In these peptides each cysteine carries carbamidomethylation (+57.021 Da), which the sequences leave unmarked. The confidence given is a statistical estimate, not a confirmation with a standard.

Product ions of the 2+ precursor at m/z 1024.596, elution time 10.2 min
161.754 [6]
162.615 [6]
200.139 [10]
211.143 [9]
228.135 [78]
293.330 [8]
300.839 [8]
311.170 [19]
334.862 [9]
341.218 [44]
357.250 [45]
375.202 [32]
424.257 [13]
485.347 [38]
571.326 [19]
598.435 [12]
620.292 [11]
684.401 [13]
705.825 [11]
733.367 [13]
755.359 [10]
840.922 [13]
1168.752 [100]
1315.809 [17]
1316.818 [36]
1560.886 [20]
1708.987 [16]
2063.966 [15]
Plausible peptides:
1. INLFNMFPNVIFLKPLK [more likely than not, 80%]
2. INLFNMFPNVIFIKPLK [less likely, 20%]
The sequence fits with Ile and with Leu.
Fragment assignments (best match): y3 at 357.25, y4 at 485.35, y5 at 598.44, y10 at 1168.75, y11 at 1315.81, y13 at 1560.89, b2 at 228.14, b3 at 341.22, b6 at 733.37, a2 at 200.14, internal-PL at 211.14, internal-PNV at 311.17, internal-NLF at 375.20, internal-PNVI at 424.26, internal-PNVIF at 571.33

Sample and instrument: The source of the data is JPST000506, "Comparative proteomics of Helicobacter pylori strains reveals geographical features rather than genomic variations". Sample details: organism: Helicobacter pylori. The protein sample was treated with trypsin for digestion.